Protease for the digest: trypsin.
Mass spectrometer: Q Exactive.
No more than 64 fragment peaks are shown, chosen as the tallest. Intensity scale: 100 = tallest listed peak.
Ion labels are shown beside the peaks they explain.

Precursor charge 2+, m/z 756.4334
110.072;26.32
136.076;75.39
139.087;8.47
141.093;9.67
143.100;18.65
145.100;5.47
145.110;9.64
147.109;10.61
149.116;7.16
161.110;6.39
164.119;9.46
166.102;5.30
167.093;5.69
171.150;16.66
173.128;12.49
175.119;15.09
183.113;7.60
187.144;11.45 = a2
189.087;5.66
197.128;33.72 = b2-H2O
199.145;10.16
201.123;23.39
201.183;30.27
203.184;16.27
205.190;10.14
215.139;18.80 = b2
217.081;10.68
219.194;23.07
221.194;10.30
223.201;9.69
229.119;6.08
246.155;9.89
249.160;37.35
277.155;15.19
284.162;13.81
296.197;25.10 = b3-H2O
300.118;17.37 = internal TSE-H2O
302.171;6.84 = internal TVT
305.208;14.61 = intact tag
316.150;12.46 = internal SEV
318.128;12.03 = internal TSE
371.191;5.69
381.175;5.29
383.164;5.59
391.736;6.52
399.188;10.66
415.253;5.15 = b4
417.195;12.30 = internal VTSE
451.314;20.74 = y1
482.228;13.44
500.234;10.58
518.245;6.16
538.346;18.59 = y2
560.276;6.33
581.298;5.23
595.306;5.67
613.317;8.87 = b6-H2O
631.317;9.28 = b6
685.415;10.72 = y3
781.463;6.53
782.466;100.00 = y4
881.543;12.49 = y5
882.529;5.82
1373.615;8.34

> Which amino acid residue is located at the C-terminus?
Lysine (K)

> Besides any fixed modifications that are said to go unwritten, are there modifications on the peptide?
Yes. Modification list: an iTRAQ 8-plex tag on K11.

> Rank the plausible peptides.
ITVTSEVPFSK[iTRAQ8plex]
Estimated probability: 0.99
Other candidates: -

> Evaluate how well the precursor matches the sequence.
Calculated m/z 756.4348 implies an error of -1.8 ppm.

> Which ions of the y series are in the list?
y1, y2, y3, y4 and y5.